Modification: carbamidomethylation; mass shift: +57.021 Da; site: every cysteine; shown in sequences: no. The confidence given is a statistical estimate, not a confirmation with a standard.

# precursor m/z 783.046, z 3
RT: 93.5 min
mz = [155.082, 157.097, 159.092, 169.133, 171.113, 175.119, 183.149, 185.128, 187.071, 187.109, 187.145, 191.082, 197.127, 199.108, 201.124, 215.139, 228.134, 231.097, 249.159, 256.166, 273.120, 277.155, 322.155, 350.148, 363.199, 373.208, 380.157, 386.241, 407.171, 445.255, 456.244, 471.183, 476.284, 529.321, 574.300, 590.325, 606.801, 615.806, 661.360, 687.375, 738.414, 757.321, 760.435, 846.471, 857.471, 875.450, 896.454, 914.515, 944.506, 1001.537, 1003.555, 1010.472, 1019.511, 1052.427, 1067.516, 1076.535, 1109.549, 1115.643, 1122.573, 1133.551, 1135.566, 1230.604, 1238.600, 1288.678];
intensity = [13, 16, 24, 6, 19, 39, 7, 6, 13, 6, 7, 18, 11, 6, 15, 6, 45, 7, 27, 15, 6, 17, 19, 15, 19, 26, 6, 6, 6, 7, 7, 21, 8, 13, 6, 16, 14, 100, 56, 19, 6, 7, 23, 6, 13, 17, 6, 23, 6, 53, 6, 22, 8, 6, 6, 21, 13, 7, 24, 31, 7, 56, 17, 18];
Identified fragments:
175.119  y1
187.071  b2
256.166  ALA internal
273.120  NSA internal
363.199  y3
471.183  PGGGSD internal
476.284  y4
590.325  y5
606.801  y13-H2O^2
615.806  y13^2
661.360  y6
757.321  b8-NH3
760.435  y7
875.450  y8
1019.511  y10
1076.535  y11
1133.551  y12
1230.604  y13
Ranked matches:
1) GEMNSALAITEPGGGSDVANLSTR	very strong
Modified residues: none; Theoretical neutral mass: 2346.1122 Da; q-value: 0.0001; Protein: Acyl-CoA dehydrogenase (acdA-1, Q5LVX0); Residues: 121-144; Taxon: Ruegeria pomeroyi; Order not shown by the fragments: G1-E2, M3-E11, G15-S16, S22-T23
Further peaks fit a co-eluting peptide: LYSSLSGAVLEQAAR [z=2] - b2 277.155, y4 445.255, y6 687.375, y10 1001.537, y13 1288.678

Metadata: The study's record names Alteromonas macleodii and Ruegeria pomeroyi DSS-3. Experimental condition: strain: DSS-3; material: cells; medium: acetate. Digestion was done with trypsin. MS used: Orbitrap Fusion.